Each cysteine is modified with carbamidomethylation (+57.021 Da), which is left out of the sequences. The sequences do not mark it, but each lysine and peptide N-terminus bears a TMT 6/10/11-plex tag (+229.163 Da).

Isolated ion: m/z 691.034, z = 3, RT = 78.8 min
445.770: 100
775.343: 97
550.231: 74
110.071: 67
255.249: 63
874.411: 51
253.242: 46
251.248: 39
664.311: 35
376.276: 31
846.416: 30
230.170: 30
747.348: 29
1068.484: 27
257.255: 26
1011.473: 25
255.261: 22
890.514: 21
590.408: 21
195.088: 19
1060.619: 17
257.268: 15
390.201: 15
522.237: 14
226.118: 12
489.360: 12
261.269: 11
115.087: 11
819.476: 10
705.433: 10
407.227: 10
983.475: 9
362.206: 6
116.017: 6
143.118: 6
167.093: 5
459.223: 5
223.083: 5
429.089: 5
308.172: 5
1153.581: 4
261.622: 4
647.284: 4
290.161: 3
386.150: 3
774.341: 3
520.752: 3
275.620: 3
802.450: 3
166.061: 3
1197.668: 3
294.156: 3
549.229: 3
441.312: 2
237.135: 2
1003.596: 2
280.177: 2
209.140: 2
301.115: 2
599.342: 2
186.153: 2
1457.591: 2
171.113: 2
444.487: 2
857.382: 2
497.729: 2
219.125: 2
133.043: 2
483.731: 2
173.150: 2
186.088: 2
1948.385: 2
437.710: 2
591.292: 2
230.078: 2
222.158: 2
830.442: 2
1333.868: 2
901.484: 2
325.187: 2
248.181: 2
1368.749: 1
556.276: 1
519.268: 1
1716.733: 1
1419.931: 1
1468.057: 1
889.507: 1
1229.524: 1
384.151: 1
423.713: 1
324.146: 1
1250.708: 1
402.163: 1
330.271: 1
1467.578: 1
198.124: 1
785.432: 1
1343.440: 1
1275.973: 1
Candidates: {"CCPQVHGIANDTIK": "99%"}
Intensity explained: 59% | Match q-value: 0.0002 | Protein match: Histidine ammonia-lyase (A0A3Q2DZE0) | Measured neutral mass: 2070.080 Da | Order not fixed by the main ion series: none
Peak identities:
y1 +K 376.276
y2 +I 489.360
y3 +T 590.408
y4 +D 705.433
y5 +N 819.476
y6 +A 890.514
y7 +I 1003.596
y8 +G 1060.619
y9 +H 1197.668
y9++ 599.342
b1 +C 390.201
b2 +C 550.231
b3 +P 647.284
b4 +Q 775.343
b5 +V 874.411
b6 +H 1011.473
b7 +G 1068.484
b8++ +I 591.292
y5-NH3 802.450
b5-NH3 857.382
b6-NH3++ 497.729
a1 362.206
a2 522.237
a4 747.348
a5 846.416
a6 983.475
internal GI-CO 143.118
internal HG-CO 167.093
internal GI 171.113
internal AN 186.088
internal HG 195.088
internal PQ-CO 198.124
internal VH-CO 209.140
internal PQ 226.118
internal ND 230.078
internal VH 237.135
internal VHG 294.156
internal AND 301.115
internal HGI 308.172
internal PQV 325.187
internal CPQ 386.150
internal ANDT 402.163
internal PQVHG 519.268
imm(H) 110.071
imm(C(cam)) 133.043
tag ion 230.170

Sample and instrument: The sample was obtained from Cyprinodon variegatus. The sample: run type: fraction series; material: liver; sex: male; TMT mix: 5 ethinyl estradiol 100 ng/L pools and 5 solvent control (DMSO) pools; time: 7 days exposure. Digestion of the proteins employed trypsin. Instrument | LTQ Orbitrap Elite.